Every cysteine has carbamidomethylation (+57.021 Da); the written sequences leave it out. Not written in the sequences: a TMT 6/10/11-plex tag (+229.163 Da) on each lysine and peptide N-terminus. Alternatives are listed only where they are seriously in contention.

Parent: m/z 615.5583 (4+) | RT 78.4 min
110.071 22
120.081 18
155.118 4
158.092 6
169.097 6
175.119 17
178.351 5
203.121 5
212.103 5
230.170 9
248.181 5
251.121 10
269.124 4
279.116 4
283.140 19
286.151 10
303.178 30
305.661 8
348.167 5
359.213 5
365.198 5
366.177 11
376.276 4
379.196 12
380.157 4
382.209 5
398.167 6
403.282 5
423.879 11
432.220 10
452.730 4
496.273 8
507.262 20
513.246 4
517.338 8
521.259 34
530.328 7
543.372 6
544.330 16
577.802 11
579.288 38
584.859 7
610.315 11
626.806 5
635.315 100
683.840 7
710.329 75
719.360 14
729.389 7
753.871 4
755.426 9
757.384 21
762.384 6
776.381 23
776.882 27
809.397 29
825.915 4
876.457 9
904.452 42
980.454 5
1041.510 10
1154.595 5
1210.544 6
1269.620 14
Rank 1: EHNFFHLDPANVVMFEQR, near certain
Molecular formula: C109[13C]4H164N29[15N]O30S; Theoretical neutral mass: 2458.2055 Da; Explained intensity: 83%; Backbone bonds with an ion: 17 of 17; From protein: UDP-N-acetylhexosamine pyrophosphorylase-like protein 1 (UAP1L1, Q3KQV9); Position in protein: 183-200; Protein's organism: Homo sapiens; Neutral mass: 2458.204 Da; Stretches of unproven order: none
Identified fragments: {"110.07": "Imm-H", "120.08": "Imm-F", "158.09": "y(1)-NH3", "169.10": "int PA", "175.12": "y(1)", "230.17": "cleaved tag", "251.12": "int MF-CO", "279.12": "int MF", "283.14": "int PAN", "286.15": "y(2)-NH3", "303.18": "y(2)", "305.66": "b(3)++", "359.21": "b(1)", "366.18": "int HLD", "379.20": "b(4)++", "382.21": "int PANV", "398.17": "int DPAN", "423.88": "b(8)+++", "432.22": "y(3)", "452.73": "b(5)++", "496.27": "b(2)", "513.25": "int FHLD", "521.26": "b(6)++", "577.80": "b(7)++", "579.29": "y(4)", "610.32": "b(3)", "626.81": "b(8)-NH3++", "635.32": "b(8)++", "683.84": "b(9)++", "710.33": "y(5)", "719.36": "b(10)++", "729.39": "a(4)", "757.38": "b(4)", "776.38": "b(11)++", "776.88": "b(11)++ isotope", "809.40": "y(6)", "825.92": "b(12)++", "876.46": "a(5)", "904.45": "b(5)", "1041.51": "b(6)", "1154.60": "b(7)", "1269.62": "b(8)"}

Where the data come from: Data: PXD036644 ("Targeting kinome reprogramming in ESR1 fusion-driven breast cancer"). The study covers Homo sapiens and Mus musculus. Experimental condition: material: patient-derived xenograft tumor; clinical group: ER-positive breast cancer; fraction: 05. The digest was prepared with trypsin. These are HCD spectra acquired on LTQ Orbitrap.